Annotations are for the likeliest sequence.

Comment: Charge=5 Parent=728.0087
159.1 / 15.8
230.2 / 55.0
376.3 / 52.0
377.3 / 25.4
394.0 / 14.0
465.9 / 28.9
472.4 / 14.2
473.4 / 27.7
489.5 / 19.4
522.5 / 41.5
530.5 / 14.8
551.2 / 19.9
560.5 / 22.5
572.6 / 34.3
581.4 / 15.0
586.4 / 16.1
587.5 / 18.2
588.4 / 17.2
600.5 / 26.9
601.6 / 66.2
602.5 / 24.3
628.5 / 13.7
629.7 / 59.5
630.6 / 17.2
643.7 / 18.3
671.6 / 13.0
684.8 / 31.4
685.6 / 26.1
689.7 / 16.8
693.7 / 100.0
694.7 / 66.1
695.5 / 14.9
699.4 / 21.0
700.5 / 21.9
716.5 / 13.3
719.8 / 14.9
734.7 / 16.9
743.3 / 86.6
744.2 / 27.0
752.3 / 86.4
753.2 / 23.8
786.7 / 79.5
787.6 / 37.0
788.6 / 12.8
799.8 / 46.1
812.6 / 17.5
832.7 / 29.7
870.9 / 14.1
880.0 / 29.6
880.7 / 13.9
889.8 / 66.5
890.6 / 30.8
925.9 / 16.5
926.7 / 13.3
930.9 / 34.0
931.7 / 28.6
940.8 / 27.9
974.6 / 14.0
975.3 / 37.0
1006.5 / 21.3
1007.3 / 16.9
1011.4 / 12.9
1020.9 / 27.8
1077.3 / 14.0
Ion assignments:
693.7  y8^2+
752.3  b9^2+
786.7  y5
889.8  b11^2+
601.6  b7^2+
629.7  y7^2+
376.3  y1
799.8  y10^2+
522.5  b5^2+
787.6  y5 13C
572.6  y6^2+
880.0  y11^2+
465.9  b4^2+
560.5  y3
551.2  b6^2+
489.5  y2
734.7  b2
689.7  y4
159.1  imm W
472.4  y2-NH3
394.0  y5^2+
671.6  y4-H2O
ID: [TMT6plex]-FK[TMT6plex]PVIGTWDC[Carbamidomethyl]DTC[Carbamidomethyl]LVQNK[TMT6plex]PEAIK[TMT6plex]
Conf.: confident, 99%
Mods: a TMT 6/10/11-plex tag on the N-terminus, a TMT 6/10/11-plex tag on K2, carbamidomethylation on C10, carbamidomethylation on C13, a TMT 6/10/11-plex tag on K18 and a TMT 6/10/11-plex tag on K23 | Molecular formula: C153[13C]16H271N35[15N]4O44S2 | Error: +1.2 ppm | Explained intensity: 46% | Backbone bonds with an ion: 17 of 22 | Order taken from the database: F1-K2, P3-V4, W8-D9, C10-D11, L14-V15

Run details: Organism: Homo sapiens. The protease here was trypsin. Mass spectrometer: Orbitrap Fusion. Fragmentation method: HCD. MS2 resolution: low (0.5 m/z tolerance).